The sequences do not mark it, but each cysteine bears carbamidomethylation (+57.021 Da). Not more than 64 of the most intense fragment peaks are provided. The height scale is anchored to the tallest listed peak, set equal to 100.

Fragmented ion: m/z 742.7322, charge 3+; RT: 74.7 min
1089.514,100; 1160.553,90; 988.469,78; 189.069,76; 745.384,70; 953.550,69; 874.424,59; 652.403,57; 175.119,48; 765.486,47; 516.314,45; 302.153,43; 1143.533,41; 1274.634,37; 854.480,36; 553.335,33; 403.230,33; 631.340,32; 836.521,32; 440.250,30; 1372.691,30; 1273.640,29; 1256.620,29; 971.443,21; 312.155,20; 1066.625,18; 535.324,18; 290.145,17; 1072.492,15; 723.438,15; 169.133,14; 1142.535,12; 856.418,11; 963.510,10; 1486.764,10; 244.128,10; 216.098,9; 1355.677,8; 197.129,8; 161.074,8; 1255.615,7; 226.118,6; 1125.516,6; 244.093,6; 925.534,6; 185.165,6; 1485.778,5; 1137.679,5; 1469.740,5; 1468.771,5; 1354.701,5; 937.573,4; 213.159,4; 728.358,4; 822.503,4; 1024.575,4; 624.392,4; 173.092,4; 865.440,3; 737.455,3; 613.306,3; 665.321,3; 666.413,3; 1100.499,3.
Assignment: MGLPVDKLVIATNENDILDR (firm, 99%)
PTMs: none
Theoretical neutral mass: 2225.1726 Da
Share of listed intensity explained: 85%
Cleavages seen: 16 of 19
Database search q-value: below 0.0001
Protein match: Threonine synthase (SMACR_08873, A0A8S8ZFR0)
Position in protein: 304-323
Observed mass: 2225.175 Da
Stretches of unproven order: M1-G2, P4-D6
Peak annotations:
161.074,a2
169.133,int PV-CO
173.092,int AT
175.119,y1
185.165,int LV-CO
189.069,b2
197.129,int PV
213.159,int LV
216.098,int TN
244.093,int NE
244.128,int DK
290.145,y2
302.153,b3
312.155,int PVD
403.230,y3
440.250,int PVDK
516.314,y4
553.335,int PVDKL
613.306,b6
631.340,y5
652.403,int PVDKLV
728.358,y6-NH3
745.384,y6
854.480,b8
856.418,y7-H2O
874.424,y7
953.550,b9
971.443,y8-NH3
988.469,y8
1066.625,b10
1072.492,y9-NH3
1089.514,y9
1137.679,b11
1142.535,y10-H2O
1143.533,y10-NH3
1160.553,y10
1255.615,y11-H2O
1256.620,y11-NH3
1273.640,y11
1274.634,y11 iso1
1354.701,y12-H2O
1355.677,y12-NH3
1468.771,y13-NH3
1485.778,y13

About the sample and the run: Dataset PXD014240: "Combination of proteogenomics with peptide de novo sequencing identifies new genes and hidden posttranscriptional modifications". Sample source (organism): Sordaria macrospora. Conditions of this sample: strain: R19027 (wild type); genotype: wild type; genome: PRJNA391581; material: mycelium; time: 7 days; medium: BMM liquid medium; method: trypsin digestion, pH 8. Protease for the digest: trypsin.